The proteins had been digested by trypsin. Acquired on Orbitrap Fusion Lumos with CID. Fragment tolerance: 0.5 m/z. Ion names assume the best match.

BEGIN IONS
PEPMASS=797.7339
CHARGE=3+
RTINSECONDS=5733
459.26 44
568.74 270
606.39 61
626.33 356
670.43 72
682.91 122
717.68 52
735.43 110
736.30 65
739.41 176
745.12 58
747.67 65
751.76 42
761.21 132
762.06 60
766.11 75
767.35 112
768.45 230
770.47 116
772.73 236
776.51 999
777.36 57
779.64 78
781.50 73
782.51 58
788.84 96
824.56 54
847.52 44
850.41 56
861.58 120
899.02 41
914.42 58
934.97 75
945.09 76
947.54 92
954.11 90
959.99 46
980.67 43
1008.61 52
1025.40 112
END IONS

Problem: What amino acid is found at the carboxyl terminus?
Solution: Lysine (K)

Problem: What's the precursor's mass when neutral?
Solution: Neutral mass: 2390.180 Da; formula: (m/z − 1.00728) × 3.

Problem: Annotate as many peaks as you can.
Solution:
670.43 → y3 +FM[Oxidation]K[TMT6plex]
914.42 → y5 +DE
767.35 → y10++
568.74 → b7++
626.33 → b8++ +D
682.91 → b9++ +L
739.41 → b10++ +I
861.58 → b12++ +DE
934.97 → b13++ +F
1008.61 → b14++ +M[Oxidation]
781.50 → y4-H2O

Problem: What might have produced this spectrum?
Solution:
#1 [TMT6plex]-DRTQQYDDLIDEFM[Oxidation]K[TMT6plex]: very high, 99%